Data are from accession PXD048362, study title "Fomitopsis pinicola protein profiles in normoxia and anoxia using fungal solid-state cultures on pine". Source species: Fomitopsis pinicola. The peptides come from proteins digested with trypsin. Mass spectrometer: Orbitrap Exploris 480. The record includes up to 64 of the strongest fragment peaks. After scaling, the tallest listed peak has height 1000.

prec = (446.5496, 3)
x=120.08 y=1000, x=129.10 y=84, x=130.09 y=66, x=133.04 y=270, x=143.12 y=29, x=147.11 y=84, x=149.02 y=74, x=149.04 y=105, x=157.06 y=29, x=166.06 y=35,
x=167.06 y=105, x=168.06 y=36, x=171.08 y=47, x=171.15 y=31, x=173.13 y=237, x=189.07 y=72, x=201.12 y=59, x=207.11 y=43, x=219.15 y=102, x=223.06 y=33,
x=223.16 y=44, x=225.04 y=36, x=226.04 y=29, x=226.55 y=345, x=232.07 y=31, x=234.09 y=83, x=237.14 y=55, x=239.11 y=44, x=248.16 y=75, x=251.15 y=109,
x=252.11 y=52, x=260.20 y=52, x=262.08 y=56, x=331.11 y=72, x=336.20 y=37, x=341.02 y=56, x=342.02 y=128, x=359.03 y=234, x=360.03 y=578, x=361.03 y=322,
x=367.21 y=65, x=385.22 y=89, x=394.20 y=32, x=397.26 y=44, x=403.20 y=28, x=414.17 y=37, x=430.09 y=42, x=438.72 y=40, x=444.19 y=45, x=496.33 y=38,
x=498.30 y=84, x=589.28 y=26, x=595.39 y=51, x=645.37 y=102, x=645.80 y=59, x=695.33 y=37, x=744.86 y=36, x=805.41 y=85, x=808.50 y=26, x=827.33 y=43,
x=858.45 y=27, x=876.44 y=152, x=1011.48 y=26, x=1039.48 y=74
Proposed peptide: C[Carbamidomethyl]TSIAC[Carbamidomethyl]FLHTK
How sure: almost certain
Modifications: carbamidomethylation on C1 and carbamidomethylation on C6
Theoretical neutral mass: 1336.6268 Da
Explained intensity: 40%
Neutral mass: 1336.627 Da
Peak annotations: {"imm F": 120.08, "a(1)": 133.04, "y(7)": 876.44, "y(5)": 645.37, "y(3)": 385.22, "y(6)": 805.41, "y(1)-H2O": 129.10, "y(4)": 498.30, "y(1)": 147.11, "a(2)": 234.09, "y(2)": 248.16, "b(3)-H2O": 331.11, "y(1)-NH3": 130.09, "y(3)-H2O": 367.21, "b(2)": 262.08, "b(4)-H2O": 444.19, "y(7)^2+": 438.72, "y(6)-H2O^2+": 394.20, "y(6)^2+": 403.20}